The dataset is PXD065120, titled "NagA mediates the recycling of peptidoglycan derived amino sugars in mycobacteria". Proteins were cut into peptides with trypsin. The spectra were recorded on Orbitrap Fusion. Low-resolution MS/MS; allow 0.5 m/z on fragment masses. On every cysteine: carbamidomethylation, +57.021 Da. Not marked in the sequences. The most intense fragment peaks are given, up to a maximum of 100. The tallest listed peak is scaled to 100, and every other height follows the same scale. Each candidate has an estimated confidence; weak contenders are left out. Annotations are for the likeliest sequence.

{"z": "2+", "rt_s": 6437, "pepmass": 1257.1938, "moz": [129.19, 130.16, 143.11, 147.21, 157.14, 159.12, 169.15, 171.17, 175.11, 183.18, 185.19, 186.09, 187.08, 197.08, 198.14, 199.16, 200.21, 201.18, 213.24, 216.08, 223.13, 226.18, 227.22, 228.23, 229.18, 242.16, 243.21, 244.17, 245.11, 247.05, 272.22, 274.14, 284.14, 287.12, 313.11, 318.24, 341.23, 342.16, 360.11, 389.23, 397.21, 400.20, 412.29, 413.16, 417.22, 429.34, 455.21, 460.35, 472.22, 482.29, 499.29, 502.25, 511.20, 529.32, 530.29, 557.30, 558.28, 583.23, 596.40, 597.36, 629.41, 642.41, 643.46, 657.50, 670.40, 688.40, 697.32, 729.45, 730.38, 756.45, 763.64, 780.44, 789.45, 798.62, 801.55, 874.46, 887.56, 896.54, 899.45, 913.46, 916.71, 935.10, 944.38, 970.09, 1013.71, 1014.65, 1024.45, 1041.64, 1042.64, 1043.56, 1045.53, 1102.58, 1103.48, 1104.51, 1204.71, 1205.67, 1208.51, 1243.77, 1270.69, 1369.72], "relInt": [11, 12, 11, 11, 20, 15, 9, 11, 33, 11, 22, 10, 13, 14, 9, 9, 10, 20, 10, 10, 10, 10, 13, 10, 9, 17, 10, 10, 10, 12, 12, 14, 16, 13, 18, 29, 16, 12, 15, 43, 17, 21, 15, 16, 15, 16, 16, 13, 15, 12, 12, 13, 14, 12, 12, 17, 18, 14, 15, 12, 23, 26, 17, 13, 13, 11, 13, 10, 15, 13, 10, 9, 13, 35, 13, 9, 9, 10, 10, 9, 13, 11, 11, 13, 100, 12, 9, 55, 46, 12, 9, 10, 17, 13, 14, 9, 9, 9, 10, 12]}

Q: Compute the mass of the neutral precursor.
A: Subtract 1.00728 from the m/z and multiply the result by 2: 2512.373 Da.

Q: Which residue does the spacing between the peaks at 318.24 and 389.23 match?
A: The separation is 70.99, consistent with alanine (A) at residue mass 71.04.

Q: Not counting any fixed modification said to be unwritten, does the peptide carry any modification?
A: No, none to report.

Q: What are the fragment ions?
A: 175.11 (y1+) | 913.46 (y7+) | 1270.69 (y10+) | 1369.72 (y11+) | 916.71 (y15++) | 1013.71 (y17++) | 247.05 (b2+) | 318.24 (b3+) | 389.23 (b4+) | 1045.53 (b10+) | 1243.77 (b12+) | 157.14 (y1-H2O+) | 801.55 (b8-H2O+) | 460.35 (a5+) | 557.30 (a6+)

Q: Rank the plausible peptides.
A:
* FVAAVPPHILVVLDEAYVEYIR (99%)

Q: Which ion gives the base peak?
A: The peak at m/z 1013.71 belongs to y17++, i.e. the last 17 residues (PPHILVVLDEAYVEYIR), charge 2+.

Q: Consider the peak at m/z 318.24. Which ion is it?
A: The ion b3+ accounts for m/z 318.24: the first 3 residues (FVA), charge 1+.